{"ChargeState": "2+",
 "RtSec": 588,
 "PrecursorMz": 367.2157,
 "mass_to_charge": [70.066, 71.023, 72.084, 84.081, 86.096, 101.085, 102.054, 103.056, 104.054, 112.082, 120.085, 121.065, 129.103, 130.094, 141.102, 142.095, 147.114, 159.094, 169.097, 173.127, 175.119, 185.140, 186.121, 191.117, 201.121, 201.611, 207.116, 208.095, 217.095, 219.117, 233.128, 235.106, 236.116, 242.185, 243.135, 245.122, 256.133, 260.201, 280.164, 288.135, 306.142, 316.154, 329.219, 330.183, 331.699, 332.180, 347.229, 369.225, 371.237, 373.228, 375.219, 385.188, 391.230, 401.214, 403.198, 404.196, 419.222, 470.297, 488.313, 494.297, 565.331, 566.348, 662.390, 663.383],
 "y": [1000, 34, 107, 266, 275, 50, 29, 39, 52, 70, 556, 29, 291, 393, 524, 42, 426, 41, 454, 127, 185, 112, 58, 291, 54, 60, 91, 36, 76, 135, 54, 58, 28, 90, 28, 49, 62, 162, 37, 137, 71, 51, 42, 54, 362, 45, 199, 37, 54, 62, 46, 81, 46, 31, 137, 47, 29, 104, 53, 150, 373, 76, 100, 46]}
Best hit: APAFSLK
Conf.: 99%
Close rivals: none close
Modified residues: none; Mass error: -0.2 ppm; Share of listed intensity explained: 67%; Source protein: Outer dense fiber protein 3 (LOC727524, A0A7M7MW54); Species: Apis mellifera; Precursor neutral mass: 732.417 Da; Cleavage: one end was not made by the enzyme; Stretches of unproven order: none
Ion assignments: 147.114 -> y1; 260.201 -> y2; 347.229 -> y3; 494.297 -> y4; 565.331 -> y5; 662.390 -> y6; 331.699 -> y6 2+; 169.097 -> b2; 129.103 -> y1-H2O; 242.185 -> y2-H2O; 329.219 -> y3-H2O; 141.102 -> a2; 173.127 -> int SL-CO; 191.117 -> int AF-CO; 201.121 -> int SL; 207.116 -> int FS-CO; 217.095 -> int FS-H2O; 219.117 -> int AF; 235.106 -> int FS; 288.135 -> int AFS-H2O; 306.142 -> int AFS; 403.198 -> int PAFS; 70.066 -> Imm-P; 84.081 -> Imm-K-NH3; 86.096 -> Imm-L/I; 404.196 -> int PAFS isotope; 663.383 -> y6 isotope

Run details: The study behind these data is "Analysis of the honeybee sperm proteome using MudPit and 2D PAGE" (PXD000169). The sample material stems from Apis mellifera. The study catalogues the proteins of honeybee sperm. Sperm was separated from seminal fluid of pooled ejaculates from sexually mature males and analysed by 2D PAGE with LC-MS of spots and by gel-free MudPIT. The proteins had been digested by trypsin.